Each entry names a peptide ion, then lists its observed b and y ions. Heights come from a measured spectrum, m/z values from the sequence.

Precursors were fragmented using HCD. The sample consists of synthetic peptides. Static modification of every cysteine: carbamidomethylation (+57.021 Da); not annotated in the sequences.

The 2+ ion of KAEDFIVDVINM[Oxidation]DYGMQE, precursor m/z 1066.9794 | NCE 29
148.060 ... 3 y1
200.139 ... 5 b2
276.119 ... 98 y2
329.182 ... 13 b3
407.159 ... 23 y3
444.209 ... 26 b4
464.181 ... 18 y4
509.266 ... 3 b9^2
591.277 ... 34 b5
627.244 ... 24 y5
696.347 ... 5 b12^2
704.361 ... 79 b6
742.271 ... 13 y6
753.861 ... 8 b13^2
803.430 ... 100 b7
863.903 ... 8 b15^2
889.307 ... 10 y7
918.457 ... 64 b8
1003.350 ... 23 y8
1017.525 ... 80 b9
1116.434 ... 10 y9
1130.609 ... 72 b10
1244.652 ... 11 b11
1391.688 ... 3 b12
1506.714 ... 6 b13

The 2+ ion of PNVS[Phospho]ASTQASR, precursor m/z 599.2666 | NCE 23
175.119 ... 12 y1
212.103 ... 100 b2
262.151 ... 24 y2
311.171 ... 76 b3
333.188 ... 31 y3
461.247 ... 16 y4
478.170 ... 21 b4
549.207 ... 23 b5
562.294 ... 44 y5
636.239 ... 15 b6
649.326 ... 96 y6
720.363 ... 73 y7
865.345 ... 11 b8
887.362 ... 82 y8
936.382 ... 10 b9
986.430 ... 58 y9
1023.414 ... 8 b10
1100.473 ... 13 y10

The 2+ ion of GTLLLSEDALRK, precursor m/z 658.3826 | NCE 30
147.113 ... 8 y1
159.076 ... 5 b2
272.160 ... 32 b3
303.214 ... 6 y2
385.245 ... 38 b4
409.722 ... 4 y7^2
416.298 ... 3 y3
466.264 ... 11 y8^2
487.335 ... 15 y4
498.329 ... 8 b5
522.806 ... 25 y9^2
579.348 ... 19 y10^2
585.361 ... 2 b6
602.362 ... 14 y5
629.872 ... 3 y11^2
714.403 ... 1 b7
731.405 ... 16 y6
818.437 ... 100 y7
931.521 ... 76 y8
1044.605 ... 23 y9
1157.689 ... 5 y10
1169.652 ... 3 b11

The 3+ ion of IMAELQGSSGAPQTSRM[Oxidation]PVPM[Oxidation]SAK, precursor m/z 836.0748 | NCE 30
147.113 ... 2 y1
245.132 ... 53 b2
305.182 ... 9 y3
316.169 ... 28 b3
445.212 ... 54 b4
549.270 ... 57 y5
558.296 ... 13 b5
618.807 ... 2 y11^2
686.354 ... 6 b6
731.363 ... 37 y13^2
743.376 ... 7 b7
745.391 ... 7 y7
766.882 ... 7 y14^2
795.392 ... 17 y15^2
807.899 ... 6 b16^2
830.408 ... 1 b8
838.908 ... 18 y16^2
882.424 ... 16 y17^2
910.935 ... 100 y18^2
974.964 ... 37 y19^2
1031.506 ... 24 y20^2
1096.028 ... 7 y21^2
1131.546 ... 12 y22^2
1236.608 ... 2 y11
1461.719 ... 8 y13

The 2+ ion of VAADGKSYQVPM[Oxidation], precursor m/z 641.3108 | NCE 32
166.053 ... 13 y1
171.113 ... 6 b2
263.106 ... 100 y2
357.177 ... 1 b4
362.174 ... 3 y3
542.293 ... 4 b6
629.325 ... 2 b7
792.389 ... 2 b8
920.447 ... 6 b9
1019.516 ... 7 b10
1111.509 ... 1 y10

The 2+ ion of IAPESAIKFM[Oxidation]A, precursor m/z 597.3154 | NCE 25
185.128 ... 3 b2
498.256 ... 2 b5
505.255 ... 100 y9^2
512.254 ... 2 y4
540.773 ... 6 y10^2
625.338 ... 2 y5
696.375 ... 2 y6
783.407 ... 8 y7
912.450 ... 2 y8
1009.502 ... 7 y9

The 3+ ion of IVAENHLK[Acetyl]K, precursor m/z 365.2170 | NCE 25
147.113 ... 6 y1
213.160 ... 7 b2
284.184 ... 2 y4^2
317.218 ... 8 y2
341.206 ... 13 y5^2
405.727 ... 9 y6^2
430.302 ... 8 y3
441.246 ... 100 y7^2
490.780 ... 46 y8^2
567.361 ... 7 y4
664.341 ... 3 b6
681.404 ... 12 y5
810.447 ... 9 y6
881.484 ... 6 y7

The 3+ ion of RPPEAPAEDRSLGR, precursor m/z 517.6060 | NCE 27
294.682 ... 38 y5^2
352.196 ... 100 y6^2
480.257 ... 15 b4
536.281 ... 23 y10^2
551.294 ... 15 b5
649.328 ... 23 y12^2
688.849 ... 15 b13^2
697.855 ... 77 y13^2
848.426 ... 31 b8
963.453 ... 8 b9